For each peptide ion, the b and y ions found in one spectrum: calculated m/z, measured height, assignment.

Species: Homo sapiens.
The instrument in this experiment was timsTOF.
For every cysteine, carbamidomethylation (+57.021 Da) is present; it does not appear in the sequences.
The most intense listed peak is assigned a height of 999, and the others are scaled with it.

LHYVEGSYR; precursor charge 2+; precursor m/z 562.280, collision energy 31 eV
251.150   218 "b2"
338.182   331 "y2"
414.214   320 "b3"
482.236   165 "y4"
611.278   259 "y5"
642.325   274 "b5"
699.346   133 "b6"
710.347   263 "y6"
786.378   163 "b7"
873.410   999 "y7"
949.441   118 "b8"
1010.469   91 "y8"

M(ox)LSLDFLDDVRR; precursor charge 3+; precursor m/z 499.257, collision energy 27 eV
215.648   999 "y3++"
261.127   390 "b2"
273.161   241 "y4++"
348.159   368 "b3"
387.217   664 "y6++"
430.288   483 "y3"
460.751   445 "y7++"
461.243   252 "b4"
518.265   752 "y8++"
545.315   807 "y4"
574.807   752 "y9++"
576.270   587 "b5"
618.323   230 "y10++"
660.342   209 "y5"
674.865   960 "y11++"
773.426   401 "y6"
1035.522   203 "y8"

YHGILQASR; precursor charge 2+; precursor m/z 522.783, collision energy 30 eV
301.130   647 "b2"
333.188   227 "y3"
358.151   285 "b3"
461.247   176 "y4"
471.235   142 "b4"
574.331   267 "y5"
584.319   91 "b5"
687.415   191 "y6"
712.378   60 "b6"
744.436   999 "y7"
783.415   122 "b7"
881.495   93 "y8"

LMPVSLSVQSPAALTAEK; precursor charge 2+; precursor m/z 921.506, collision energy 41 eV
342.185   418 "b3"
441.253   256 "b4"
528.285   639 "b5"
561.324   651 "y5"
641.369   546 "b6"
728.401   813 "b7"
800.451   656 "y8"
827.470   209 "b8"
887.483   349 "y9"
955.528   180 "b9"
1015.542   999 "y10"
1042.560   203 "b10"
1114.610   424 "y11"
1201.642   749 "y12"
1281.687   412 "b13"
1314.726   186 "y13"
1394.771   436 "b14"
1401.758   250 "y14"

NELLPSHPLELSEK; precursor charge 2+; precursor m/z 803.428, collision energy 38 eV
357.177   530 "b3"
363.187   632 "y3"
470.261   826 "b4"
476.271   999 "y4"
605.314   948 "y5"
654.346   928 "b6"
718.398   652 "y6"
815.451   866 "y7"
952.510   550 "y8"
1039.542   581 "y9"
1136.595   357 "y10"
1249.679   795 "y11"
1330.700   897 "b12"

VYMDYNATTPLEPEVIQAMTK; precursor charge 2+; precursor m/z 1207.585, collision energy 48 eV
248.160   827 "y2"
379.201   774 "y3"
394.180   719 "b3"
578.297   945 "y5"
672.270   902 "b5"
691.381   741 "y6"
786.313   591 "b6"
857.350   290 "b7"
919.492   580 "y8"
958.398   999 "b8"
1016.544   548 "y9"
1059.445   526 "b9"
1145.587   516 "y10"
1258.671   376 "y11"
1355.724   311 "y12"
1398.625   763 "b12"
1456.772   559 "y13"
1557.819   333 "y14"

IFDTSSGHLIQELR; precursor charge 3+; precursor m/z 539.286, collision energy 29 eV
288.203   294 "y2"
376.187   202 "b3"
417.246   393 "y3"
454.769   347 "y7++"
477.234   458 "b4"
483.280   458 "y8++"
526.796   469 "y9++"
545.304   538 "y4"
570.312   480 "y10++"
620.836   999 "y11++"
658.388   366 "y5"
678.349   359 "y12++"
751.884   519 "y13++"
771.472   297 "y6"
845.379   99 "b8"
908.531   236 "y7"
965.553   172 "y8"
1052.585   160 "y9"
1139.617   282 "y10"
1240.664   133 "y11"
1328.648   381 "b12"
1355.691   378 "y12"